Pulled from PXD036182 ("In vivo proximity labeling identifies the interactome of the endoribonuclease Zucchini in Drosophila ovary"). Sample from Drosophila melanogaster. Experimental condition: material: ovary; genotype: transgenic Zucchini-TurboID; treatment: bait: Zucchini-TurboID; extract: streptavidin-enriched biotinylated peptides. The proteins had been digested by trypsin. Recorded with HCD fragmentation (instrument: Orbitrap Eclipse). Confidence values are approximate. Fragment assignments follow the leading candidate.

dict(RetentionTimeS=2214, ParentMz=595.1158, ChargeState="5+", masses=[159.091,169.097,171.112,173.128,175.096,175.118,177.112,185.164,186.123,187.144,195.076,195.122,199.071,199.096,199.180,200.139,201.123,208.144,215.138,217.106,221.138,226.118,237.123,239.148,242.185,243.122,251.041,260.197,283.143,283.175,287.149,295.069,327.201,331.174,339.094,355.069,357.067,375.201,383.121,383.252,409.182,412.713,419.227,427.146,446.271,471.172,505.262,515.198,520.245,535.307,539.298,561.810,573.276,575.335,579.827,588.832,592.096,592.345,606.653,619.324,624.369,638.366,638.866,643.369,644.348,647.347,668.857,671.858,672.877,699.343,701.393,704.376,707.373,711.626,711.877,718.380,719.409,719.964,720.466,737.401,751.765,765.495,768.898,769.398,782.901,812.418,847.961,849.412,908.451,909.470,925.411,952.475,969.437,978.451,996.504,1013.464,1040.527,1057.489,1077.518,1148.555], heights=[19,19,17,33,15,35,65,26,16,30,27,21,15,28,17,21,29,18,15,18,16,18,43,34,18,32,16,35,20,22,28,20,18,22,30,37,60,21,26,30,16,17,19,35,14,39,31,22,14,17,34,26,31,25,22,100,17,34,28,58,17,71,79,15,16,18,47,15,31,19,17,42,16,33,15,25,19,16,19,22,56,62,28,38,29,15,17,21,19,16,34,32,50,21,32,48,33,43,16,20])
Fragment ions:
260.20  y2
195.12  y3^2
561.81  y9^2
619.32  y10^2
668.86  y11^2
704.38  y12^2
768.90  y13^2
539.30  b10^2
588.83  b11^2
638.37  b12^2
718.38  b13^2
782.90  b14^2
242.19  y2-H2O
579.83  b11-H2O^2
186.12  a3
638.87  b12^2 13C
769.40  y13^2 13C
Rank 1: AAAKNHQRVTVVC[+57.0215]EAVDYDRVLSELK (0.90)
PTMs: carbamidomethylation on C13; Elemental formula: C127H211N39O41S; Calculated mass: 2970.5345 Da; Bond coverage: 10 of 25; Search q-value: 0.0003; Organism: Drosophila melanogaster; Neutral mass: 2970.543 Da; Order not fixed by the main ion series: A1-T10, Y18-S23, L25-K26